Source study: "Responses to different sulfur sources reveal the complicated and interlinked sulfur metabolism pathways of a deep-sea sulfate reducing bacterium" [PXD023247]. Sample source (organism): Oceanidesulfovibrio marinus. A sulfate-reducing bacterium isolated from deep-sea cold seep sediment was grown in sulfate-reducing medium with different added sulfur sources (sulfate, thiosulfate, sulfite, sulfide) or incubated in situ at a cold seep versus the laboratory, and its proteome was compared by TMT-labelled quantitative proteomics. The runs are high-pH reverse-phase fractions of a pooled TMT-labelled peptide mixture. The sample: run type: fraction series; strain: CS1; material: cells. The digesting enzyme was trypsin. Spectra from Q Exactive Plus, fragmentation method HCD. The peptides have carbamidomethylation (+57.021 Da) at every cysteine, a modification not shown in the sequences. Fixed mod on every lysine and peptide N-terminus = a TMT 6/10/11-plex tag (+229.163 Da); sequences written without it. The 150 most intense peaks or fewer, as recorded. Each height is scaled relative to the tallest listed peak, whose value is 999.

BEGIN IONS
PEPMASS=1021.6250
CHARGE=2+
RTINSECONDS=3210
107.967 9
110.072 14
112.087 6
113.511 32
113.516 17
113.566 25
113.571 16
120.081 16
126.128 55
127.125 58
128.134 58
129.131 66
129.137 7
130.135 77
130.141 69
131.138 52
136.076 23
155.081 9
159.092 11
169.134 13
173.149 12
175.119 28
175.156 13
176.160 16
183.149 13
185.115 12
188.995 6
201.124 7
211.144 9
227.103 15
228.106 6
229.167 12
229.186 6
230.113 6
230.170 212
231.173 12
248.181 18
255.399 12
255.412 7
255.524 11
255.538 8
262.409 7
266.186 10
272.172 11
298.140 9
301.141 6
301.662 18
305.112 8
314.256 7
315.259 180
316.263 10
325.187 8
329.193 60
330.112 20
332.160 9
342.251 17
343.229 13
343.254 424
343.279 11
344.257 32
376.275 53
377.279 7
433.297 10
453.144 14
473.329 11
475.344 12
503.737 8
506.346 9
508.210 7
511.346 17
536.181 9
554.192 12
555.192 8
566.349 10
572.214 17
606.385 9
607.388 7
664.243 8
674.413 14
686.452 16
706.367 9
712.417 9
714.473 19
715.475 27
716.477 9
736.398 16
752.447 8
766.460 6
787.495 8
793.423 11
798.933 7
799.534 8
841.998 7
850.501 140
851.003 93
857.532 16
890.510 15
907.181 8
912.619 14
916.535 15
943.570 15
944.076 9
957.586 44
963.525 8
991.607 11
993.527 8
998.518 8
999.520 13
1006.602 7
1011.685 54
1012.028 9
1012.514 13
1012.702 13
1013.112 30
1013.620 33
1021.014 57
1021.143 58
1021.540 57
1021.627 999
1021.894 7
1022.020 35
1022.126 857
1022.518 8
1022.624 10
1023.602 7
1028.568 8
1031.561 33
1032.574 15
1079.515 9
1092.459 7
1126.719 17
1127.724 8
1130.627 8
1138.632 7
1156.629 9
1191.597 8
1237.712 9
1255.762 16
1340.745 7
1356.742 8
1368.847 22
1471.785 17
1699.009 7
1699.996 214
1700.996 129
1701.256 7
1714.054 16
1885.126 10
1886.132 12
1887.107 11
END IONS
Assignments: 112.087 R-NH3 immonium, 126.128 reporter ion, 127.125 reporter ion, 128.134 reporter ion, 129.131 reporter ion, 129.137 reporter ion, 130.135 reporter ion, 130.141 reporter ion, 131.138 reporter ion, 136.076 Y immonium, 155.081 internal PG, 175.119 y1, 230.170 whole tag, 231.173 whole tag+i, 315.259 a1, 316.263 a1+i, 329.193 y3, 332.160 internal PAY, 343.254 b1, 344.257 b1+i, 506.346 y7^2, 511.346 b3, 674.413 b4, 686.452 y4, 766.460 y11^2, 787.495 b5, 799.534 y5, 841.998 y13-NH3^2, 850.501 y13^2, 851.003 y13^2+i, 857.532 b11^2, 912.619 y6, 916.535 b6, 1011.685 y7, 1013.112 precursor-NH3^2, 1013.620 precursor-NH3^2+i, 1021.627 precursor^2, 1022.126 precursor^2+i, 1022.624 precursor^2+2i, 1031.561 b7, 1126.719 y8, 1127.724 y8+i, 1130.627 b8, 1255.762 y9, 1368.847 y10, 1699.996 y13, 1700.996 y13+i, 1714.054 b11
First choice: IPAYLEDVILKPGR
Reliability: 99%
Elemental formula: C90[13C]8H162N20[15N]2O24
Calculated mass: 2041.2341 Da
Mass error: +0.6 ppm
Bond coverage: 11 of 13
Protein match: MBL fold metallo-hydrolase (DQK91_08175, A0A6P1ZHB3)
Residues: 465-478
Organism: Oceanidesulfovibrio marinus